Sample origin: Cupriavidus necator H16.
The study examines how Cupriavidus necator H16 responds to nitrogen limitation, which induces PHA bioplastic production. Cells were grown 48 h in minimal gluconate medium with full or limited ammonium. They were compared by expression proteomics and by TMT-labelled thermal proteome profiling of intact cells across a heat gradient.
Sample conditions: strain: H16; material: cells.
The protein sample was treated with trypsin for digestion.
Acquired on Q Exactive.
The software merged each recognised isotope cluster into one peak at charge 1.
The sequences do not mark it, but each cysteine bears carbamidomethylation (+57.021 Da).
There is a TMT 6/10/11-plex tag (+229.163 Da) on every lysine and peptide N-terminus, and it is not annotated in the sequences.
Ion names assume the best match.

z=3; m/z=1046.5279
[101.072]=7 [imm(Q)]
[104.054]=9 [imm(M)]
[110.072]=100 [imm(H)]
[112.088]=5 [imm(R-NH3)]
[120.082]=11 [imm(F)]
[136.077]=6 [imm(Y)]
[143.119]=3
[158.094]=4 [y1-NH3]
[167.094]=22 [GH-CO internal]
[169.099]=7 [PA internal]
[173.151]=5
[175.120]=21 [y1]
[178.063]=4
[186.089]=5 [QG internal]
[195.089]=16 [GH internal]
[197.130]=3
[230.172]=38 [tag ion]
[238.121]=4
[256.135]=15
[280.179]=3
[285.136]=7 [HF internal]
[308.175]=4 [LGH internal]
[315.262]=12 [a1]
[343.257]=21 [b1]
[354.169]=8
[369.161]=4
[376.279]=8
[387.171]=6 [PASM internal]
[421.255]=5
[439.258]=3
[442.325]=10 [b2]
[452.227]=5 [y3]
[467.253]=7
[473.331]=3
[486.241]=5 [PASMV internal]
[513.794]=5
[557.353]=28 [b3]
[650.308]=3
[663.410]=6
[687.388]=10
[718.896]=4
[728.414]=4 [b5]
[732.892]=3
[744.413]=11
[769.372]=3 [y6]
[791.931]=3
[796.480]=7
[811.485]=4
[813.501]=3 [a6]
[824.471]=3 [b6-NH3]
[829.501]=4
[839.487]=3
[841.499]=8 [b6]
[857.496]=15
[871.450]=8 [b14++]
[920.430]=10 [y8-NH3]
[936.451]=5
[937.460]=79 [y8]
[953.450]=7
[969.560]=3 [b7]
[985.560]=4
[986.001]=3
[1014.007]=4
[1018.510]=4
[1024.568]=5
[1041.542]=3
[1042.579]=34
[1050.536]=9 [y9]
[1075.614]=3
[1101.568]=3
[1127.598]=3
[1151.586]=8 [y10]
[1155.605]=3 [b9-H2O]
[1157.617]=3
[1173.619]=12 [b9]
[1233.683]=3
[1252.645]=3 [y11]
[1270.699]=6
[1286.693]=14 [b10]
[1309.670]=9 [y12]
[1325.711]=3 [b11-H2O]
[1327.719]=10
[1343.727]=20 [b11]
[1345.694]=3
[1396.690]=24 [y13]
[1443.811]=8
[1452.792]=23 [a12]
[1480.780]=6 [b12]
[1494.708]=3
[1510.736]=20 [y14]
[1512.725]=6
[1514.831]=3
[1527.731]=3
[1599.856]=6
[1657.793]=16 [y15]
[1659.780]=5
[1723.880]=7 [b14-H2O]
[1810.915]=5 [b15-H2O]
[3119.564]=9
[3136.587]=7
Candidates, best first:
1. LVDNGIQGM[Oxidation]LGHFNSGTTIPASMVYNR (0.99)
Modifications: oxidation on M9 | Molecular formula: C133[13C]4H218N37[15N]O42S2 | Theoretical neutral mass: 3136.5637 Da | Mass error: -0.6 ppm | Cleavages seen: 20 of 26 | Protein match: ABC-type transporter, periplasmic component: HAAT family (H16_A3630, Q0K5N4) | Taxon: Cupriavidus necator | Neutral mass: 3136.562 Da | Residues whose order the peaks leave open: N4-G5, G8-M9, P20-A21, S22-V24, Y25-N26